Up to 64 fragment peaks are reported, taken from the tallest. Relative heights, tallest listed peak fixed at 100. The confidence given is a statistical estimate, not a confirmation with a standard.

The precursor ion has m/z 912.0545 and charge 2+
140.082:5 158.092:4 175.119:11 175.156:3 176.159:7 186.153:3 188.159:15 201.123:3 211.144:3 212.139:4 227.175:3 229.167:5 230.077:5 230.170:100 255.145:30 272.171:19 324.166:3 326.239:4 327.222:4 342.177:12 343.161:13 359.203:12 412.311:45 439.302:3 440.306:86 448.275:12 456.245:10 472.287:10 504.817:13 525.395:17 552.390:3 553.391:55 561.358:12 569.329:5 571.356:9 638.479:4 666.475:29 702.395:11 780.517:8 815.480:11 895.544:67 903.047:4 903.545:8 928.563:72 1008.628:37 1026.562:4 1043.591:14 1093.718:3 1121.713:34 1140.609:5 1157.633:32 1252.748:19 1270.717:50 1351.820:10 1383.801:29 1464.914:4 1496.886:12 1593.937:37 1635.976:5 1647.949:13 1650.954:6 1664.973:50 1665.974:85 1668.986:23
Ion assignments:
175.119  y1
272.171  y2
359.203  y3
472.287  y4
571.356  y5
702.395  y6
815.480  y7
928.563  y8
1043.591  y9
1157.633  y10
1270.717  y11
1383.801  y12
1496.886  y13
327.222  b1
440.306  b2
553.391  b3
666.475  b4
780.517  b5
895.544  b6
1008.628  b7
1121.713  b8
1252.748  b9
1351.820  b10
1464.914  b11
158.092  y1-NH3
255.145  y2-NH3
342.177  y3-NH3
1026.562  y9-NH3
1140.609  y10-NH3
412.311  a2
525.395  a3
638.479  a4
1093.718  a8
903.047  parent-H2O(2+)
903.545  parent-NH3(2+)
201.123  internal LS
227.175  internal LL
230.077  internal ND
343.161  internal LND
456.245  internal LLND
230.170  cleaved tag
Plausible peptides:
  (+229.16)-PLLLNDLLMVLSPR (prob. 99%)
Modifications: a TMT 6/10/11-plex tag on the N-terminus; Theoretical neutral mass: 1822.0953 Da; Error: -0.5 ppm; Explained intensity: 74%; Backbone bonds with an ion: 13 of 13; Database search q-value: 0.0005; Protein: Clathrin heavy chain 1 (CLTC, Q00610); Residues: 1416-1429; Taxon: Homo sapiens

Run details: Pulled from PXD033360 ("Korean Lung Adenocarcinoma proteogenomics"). In terms of species, the sample is from Homo sapiens. The sample: material: lung tissue; clinical group: never-smoker lung adenocarcinoma without EGFR or ALK alteration; extract: tryptic peptides, high-pH reversed-phase fraction, global proteome; fraction: 21. The proteins were cleaved with trypsin. Acquisition details: instrument Q Exactive, fragmentation HCD.